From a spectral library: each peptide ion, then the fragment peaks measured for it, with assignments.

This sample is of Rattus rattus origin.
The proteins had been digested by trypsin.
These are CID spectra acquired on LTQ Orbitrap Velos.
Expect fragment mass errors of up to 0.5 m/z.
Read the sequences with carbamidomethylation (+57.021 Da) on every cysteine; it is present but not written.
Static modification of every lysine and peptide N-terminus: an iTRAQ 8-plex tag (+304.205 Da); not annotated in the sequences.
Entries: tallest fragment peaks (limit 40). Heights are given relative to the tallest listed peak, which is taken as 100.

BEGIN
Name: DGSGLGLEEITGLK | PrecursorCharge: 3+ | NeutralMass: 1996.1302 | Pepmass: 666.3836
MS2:
420.4 7.2% b1
450.7 8.2%
451.5 86.1% y1
452.6 17.4% y1 isotope
517.3 9.7% b8^2+
563.9 9.9%
564.5 34.6% y2
565.4 8.8% y2 isotope
582.0 49.0% b9^2+
620.7 10.2%
621.4 99.3% y3 or b4
622.4 23.0%
624.5 8.7%
629.3 7.3% b10-18^2+
638.5 8.2% b10^2+
679.9 27.3% b11-18^2+ or y10-18^2+
681.2 9.3%
689.0 100.0% y10^2+ or b11^2+
689.9 15.4%
708.2 59.9%
709.0 51.3%
717.4 11.9% b12^2+ or y11^2+
722.3 52.4% y4
723.3 13.7% y4 isotope
734.2 9.4% b5
773.9 28.7% b13^2+
774.9 6.3%
791.3 8.7%
835.3 6.2%
846.9 29.9%
847.9 7.3%
887.9 6.6%
888.9 13.3%
889.9 27.7%
904.2 15.5%
905.2 7.2%
1033.2 7.3%
1162.2 18.5%
1163.0 18.1%
1163.8 10.3%
END
Match confidence: very high

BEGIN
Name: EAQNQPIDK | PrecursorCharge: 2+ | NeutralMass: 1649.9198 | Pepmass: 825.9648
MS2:
376.3 14.1%
434.3 50.3% b1
451.3 100.0% y1
505.3 23.8% b2
506.3 35.3%
548.4 12.4% y2-18
563.3 21.9%
566.3 19.2% y2
633.4 33.0% b3
634.4 13.6% b3 isotope
637.4 23.3%
693.5 33.3%
694.4 30.4%
709.6 28.4%
710.6 14.1%
747.5 30.8% b4
748.5 12.2% b4 isotope
750.6 21.3%
764.6 12.9%
771.9 16.7%
776.6 86.0% y4
777.6 23.7% y4 isotope
782.5 12.1%
789.8 16.5%
875.5 98.3% b5
876.5 27.8% b5 isotope
887.6 20.7% y5-17
1018.6 23.8% y6
1085.7 32.1% b7
1129.6 17.3% y7-17
1199.7 13.4% y8-18
1200.6 98.1% b8
1201.6 41.7% b8 isotope
1217.7 43.5% y8
1218.7 33.6% y8 isotope
1346.7 71.9%
1347.7 37.3%
1430.7 17.1%
1432.7 28.9%
1433.7 16.0%
END
Match confidence: very high

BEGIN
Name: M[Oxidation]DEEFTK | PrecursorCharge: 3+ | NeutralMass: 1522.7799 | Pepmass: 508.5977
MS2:
201.2 8.6%
219.2 11.3%
245.1 11.2%
276.8 27.5% y2^2+
305.2 10.6%
341.3 32.5%
348.8 13.9%
350.3 33.4% y3^2+
374.2 10.8%
388.3 11.2%
396.7 12.0%
405.7 11.9%
413.3 19.9% b4^2+
420.3 14.7%
450.7 11.3%
451.4 100.0% y1
452.3 67.3%
461.4 9.1%
472.7 17.3%
475.4 11.0%
477.8 12.4% b5-18^2+
481.4 26.2%
514.4 8.1%
521.2 11.5%
523.3 9.3%
528.2 27.9%
536.5 7.2%
537.3 84.7%
551.3 36.5%
552.3 83.2% y2
553.4 11.6% y2 isotope
562.3 14.4%
567.2 17.8% b2
610.4 16.3%
681.5 34.1% y3-18
696.3 36.6% b3
699.5 26.2% y3
825.4 89.3% b4
826.4 18.2% b4 isotope
972.5 23.9% b5
END
Match confidence: very high

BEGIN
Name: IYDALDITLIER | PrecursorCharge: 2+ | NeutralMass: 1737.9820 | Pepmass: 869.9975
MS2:
304.2 5.2% y2
305.2 6.5%
390.3 10.2% a1
417.3 7.5% y3
418.3 53.4% b1
419.4 5.1% b1 isotope
530.3 4.4% y4
553.3 6.0% a2
581.4 11.0% b2
631.4 10.7% y5
695.5 4.4%
696.4 69.6% b3
697.4 13.3% b3 isotope
744.6 81.5% y6
745.5 25.5% y6 isotope
767.5 17.0% b4
880.6 9.5% b5
972.7 16.6% y8
973.7 7.7% y8 isotope
995.6 47.9% b6
996.6 18.8% b6 isotope
1043.6 79.8% y9
1044.7 39.2% y9 isotope
1108.6 7.5% b7
1109.7 4.1% b7 isotope
1158.7 29.9% y10
1159.6 19.0% y10 isotope
1191.6 5.6% b8-18
1304.6 6.1%
1321.7 100.0% y11
1322.7 76.9% y11 isotope
1323.7 4.9%
1434.8 65.9%
1435.8 55.4%
1436.8 7.9%
1518.7 4.3%
1520.8 13.1%
1521.8 8.0%
1594.8 3.9%
1596.8 4.3%
END
Match confidence: very high

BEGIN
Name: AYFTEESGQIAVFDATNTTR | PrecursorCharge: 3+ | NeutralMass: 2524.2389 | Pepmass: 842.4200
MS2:
376.3 16.7% b1
379.3 20.4%
491.3 22.6% y4
539.4 20.3% b2
586.3 16.1%
592.4 24.9% y5
659.5 30.8% b9^2+
663.5 15.1% y6
686.5 21.5% b3
716.1 84.2% b10^2+
742.6 16.3% b11-18^2+
751.6 100.0% b11^2+
760.6 15.6%
778.4 28.6% y7
779.5 16.7% y7 isotope
798.5 30.1%
801.2 70.2% b12^2+
874.8 17.5% b13^2+
907.6 38.2%
908.5 29.6%
916.6 19.9% b5
925.5 47.1% y8
926.5 20.5% y8 isotope
955.5 21.3%
967.7 28.6% b15^2+
1006.5 27.1% y9-18
1007.6 22.5%
1018.6 22.0%
1024.7 19.3% y9
1045.6 25.3% b6
1046.8 24.1%
1047.8 43.1%
1077.6 31.3%
1078.6 17.4%
1095.6 23.0% y10
1126.2 35.1%
1167.4 17.8% b19-18^2+
1317.6 25.5% b9
1318.6 14.7% b9 isotope
1430.7 14.7% b10
END
Match confidence: very high